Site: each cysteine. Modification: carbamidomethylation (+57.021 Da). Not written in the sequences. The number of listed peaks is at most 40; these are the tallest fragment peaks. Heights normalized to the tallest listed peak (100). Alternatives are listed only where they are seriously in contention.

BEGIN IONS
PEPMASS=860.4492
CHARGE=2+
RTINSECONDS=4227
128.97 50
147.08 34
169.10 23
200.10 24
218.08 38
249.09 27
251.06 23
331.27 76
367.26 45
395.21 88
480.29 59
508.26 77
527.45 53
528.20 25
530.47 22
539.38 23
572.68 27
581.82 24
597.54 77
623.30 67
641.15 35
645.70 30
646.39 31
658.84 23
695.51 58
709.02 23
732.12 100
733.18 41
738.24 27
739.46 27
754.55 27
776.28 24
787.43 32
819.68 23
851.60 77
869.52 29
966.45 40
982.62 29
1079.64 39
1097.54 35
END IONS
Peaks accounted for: 147.08 = y1; 218.08 = y2; 331.27 = y3; 527.45 = y5; 641.15 = y6; 754.55 = y7; 869.52 = y8; 982.62 = y9; 1097.54 = y10; 732.12 = y13++; 128.97 = b2; 395.21 = b4; 508.26 = b5; 623.30 = b6; 738.24 = b7; 966.45 = b9; 1079.64 = b10; 597.54 = b11++; 695.51 = b13++; 200.10 = y2-H2O; 480.29 = a5; 787.43 = b15++ or y14-H2O++; 851.60 = precursor-H2O++
Sequence: GAEHLDDLDLNPVLAK
How sure: confident
Close rivals: n/a
PTMs: none | Molecular formula: C75H122N20O26 | Bonds covered: 13 of 15 | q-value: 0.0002 | Neutral mass: 1718.884 Da

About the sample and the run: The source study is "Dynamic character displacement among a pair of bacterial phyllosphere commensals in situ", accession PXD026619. The study's record names Rhizobium sp. Leaf68 and Sphingomonas sp. Leaf257. Proteins were subjected to digestion with trypsin. Fragment spectra were generated by HCD and measured on Orbitrap Fusion. The fragment scans are low resolution (about ±0.5 m/z).